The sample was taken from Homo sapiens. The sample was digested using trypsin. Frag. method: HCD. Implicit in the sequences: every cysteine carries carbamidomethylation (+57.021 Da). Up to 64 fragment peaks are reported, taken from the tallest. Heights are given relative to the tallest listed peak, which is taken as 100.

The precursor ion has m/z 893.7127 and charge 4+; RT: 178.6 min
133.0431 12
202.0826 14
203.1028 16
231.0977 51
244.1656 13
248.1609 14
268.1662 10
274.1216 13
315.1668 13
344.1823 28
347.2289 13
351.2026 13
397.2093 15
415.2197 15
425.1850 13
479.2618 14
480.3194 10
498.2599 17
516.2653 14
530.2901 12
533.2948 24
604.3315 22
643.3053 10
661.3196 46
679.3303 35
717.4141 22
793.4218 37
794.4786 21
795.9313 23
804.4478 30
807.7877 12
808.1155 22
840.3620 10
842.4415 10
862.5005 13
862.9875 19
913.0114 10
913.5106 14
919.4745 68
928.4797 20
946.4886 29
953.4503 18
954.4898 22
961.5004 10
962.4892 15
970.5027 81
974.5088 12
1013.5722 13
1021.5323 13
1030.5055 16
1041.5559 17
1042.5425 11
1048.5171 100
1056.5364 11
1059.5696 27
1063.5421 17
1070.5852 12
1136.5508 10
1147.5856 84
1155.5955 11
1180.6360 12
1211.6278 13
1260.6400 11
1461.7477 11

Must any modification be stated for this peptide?
Yes, the peptide carries deamidation on N26.

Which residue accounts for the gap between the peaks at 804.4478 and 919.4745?
For a gap of 115.0267, the match is asparagine (N) with deamidation, with residue mass 115.0269.

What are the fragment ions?
248.16 -> y2 +TK, 347.23 -> y3 +V, 533.29 -> y5 +GE, 604.33 -> y6 +A, 717.41 -> y7 +L, 804.45 -> y8 +S, 919.47 -> y9 +N[Deamidated], 1048.52 -> y10 +E, 1147.59 -> y11 +V, 1461.75 -> y14 +SNI, 970.50 -> y19^2+, 231.10 -> b2 +TE, 344.18 -> b3 +L, 415.22 -> b4 +A, 516.27 -> b5 +T, 679.33 -> b6 +Y, 946.49 -> b9 +PGI, 1059.57 -> b10 +I, 1030.51 -> y10-H2O, 961.50 -> y19-H2O^2+, 397.21 -> b4-H2O, 498.26 -> b5-H2O, 661.32 -> b6-H2O, 928.48 -> b9-H2O, 1041.56 -> b10-H2O, 203.10 -> a2, 202.08 -> internal SN, 268.17 -> internal PGI, 274.12 -> internal IC, 315.17 -> internal SNI, 351.20 -> internal PGPV, 479.26 -> internal PGPVQ, 480.32 -> internal PGIIV, 133.04 -> immonium C(cam)

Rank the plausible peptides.
TELATYPGIIVSNICPGPVQSNIVEN[Deamidated]SLAGEVTK
Estimated probability: 99%

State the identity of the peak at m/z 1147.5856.
The peak at m/z 1147.5856 belongs to y11, i.e. the last 11 residues (VENSLAGEVTK), charge 1+.